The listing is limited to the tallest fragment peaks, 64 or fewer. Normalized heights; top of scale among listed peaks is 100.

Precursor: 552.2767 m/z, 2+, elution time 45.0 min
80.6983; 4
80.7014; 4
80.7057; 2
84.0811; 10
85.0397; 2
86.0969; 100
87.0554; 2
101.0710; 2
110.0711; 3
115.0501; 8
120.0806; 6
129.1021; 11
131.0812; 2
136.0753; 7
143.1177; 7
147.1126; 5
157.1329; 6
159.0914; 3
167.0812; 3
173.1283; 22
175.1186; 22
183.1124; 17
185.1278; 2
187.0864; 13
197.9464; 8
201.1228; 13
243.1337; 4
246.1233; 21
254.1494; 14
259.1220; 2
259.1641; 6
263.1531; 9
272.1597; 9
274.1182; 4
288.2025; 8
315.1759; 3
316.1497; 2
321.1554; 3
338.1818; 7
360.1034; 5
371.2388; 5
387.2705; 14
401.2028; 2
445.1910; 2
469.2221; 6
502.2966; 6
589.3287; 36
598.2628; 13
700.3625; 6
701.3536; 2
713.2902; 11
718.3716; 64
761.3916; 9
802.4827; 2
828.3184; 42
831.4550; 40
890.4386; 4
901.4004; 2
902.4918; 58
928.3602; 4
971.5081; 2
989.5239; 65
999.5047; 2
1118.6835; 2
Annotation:
175.1186  y(1) +R
288.2025  y(2) +I
761.3916  y(6)
890.4386  y(7) +E
87.0554  a(1)
86.0969  imm L/I
120.0806  imm F
Candidate: NVEPNFDIR
Reliability: near certain
Not ruled out: none
Monoisotopic mass: 1102.5407 Da; Mass error: -1.7 ppm; Share of listed intensity explained: 19%; Bonds covered: 4 of 8; Organism: Schistosoma mansoni; Measured neutral mass: 1102.539 Da
Likely also present: ISALESDIVR/2 at m/z 551.81, with b(2) 201.1228, b(3) 272.1597, y(3) 387.2705, y(4) 502.2966, y(5) 589.3287, y(6) 718.3716, y(7) 831.4550, y(8) 902.4918, y(9) 989.5239

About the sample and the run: The sample under study is from Schistosoma mansoni. Conditions of this sample: material: esophageal fragment of adult worm; time: adult, 45 days after mouse infection. Proteins were cut into peptides with trypsin. Data acquired on Q Exactive HF.